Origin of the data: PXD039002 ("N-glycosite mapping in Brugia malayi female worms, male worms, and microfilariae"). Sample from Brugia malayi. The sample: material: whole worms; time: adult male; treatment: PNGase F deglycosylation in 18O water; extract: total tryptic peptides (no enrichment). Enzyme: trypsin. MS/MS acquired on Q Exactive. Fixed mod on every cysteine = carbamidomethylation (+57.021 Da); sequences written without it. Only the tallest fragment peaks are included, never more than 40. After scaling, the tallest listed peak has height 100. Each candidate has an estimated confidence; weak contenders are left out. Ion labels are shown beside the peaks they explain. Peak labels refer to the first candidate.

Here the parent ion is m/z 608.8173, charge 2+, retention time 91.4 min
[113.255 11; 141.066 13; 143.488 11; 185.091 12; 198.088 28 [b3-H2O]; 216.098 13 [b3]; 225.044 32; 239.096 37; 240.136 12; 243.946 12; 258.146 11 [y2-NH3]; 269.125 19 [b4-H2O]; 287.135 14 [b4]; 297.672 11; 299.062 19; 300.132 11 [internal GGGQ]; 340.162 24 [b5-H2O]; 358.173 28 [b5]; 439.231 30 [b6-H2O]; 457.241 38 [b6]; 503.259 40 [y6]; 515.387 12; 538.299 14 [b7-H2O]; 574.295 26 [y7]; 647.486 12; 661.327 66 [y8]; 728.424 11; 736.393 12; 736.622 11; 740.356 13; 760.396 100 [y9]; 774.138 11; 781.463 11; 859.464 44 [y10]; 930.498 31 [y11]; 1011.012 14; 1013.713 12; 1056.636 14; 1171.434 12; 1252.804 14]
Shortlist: {"GGTAAVVSAGGGGQK": 0.99}
Modified residues: none; Elemental formula: C49H85N17O19; Theoretical neutral mass: 1215.6208 Da; Error: -0.6 ppm; Explained intensity: 62%; Species: Brugia malayi; Measured neutral mass: 1215.620 Da; Order not shown by the fragments: G1-T3, G10-K15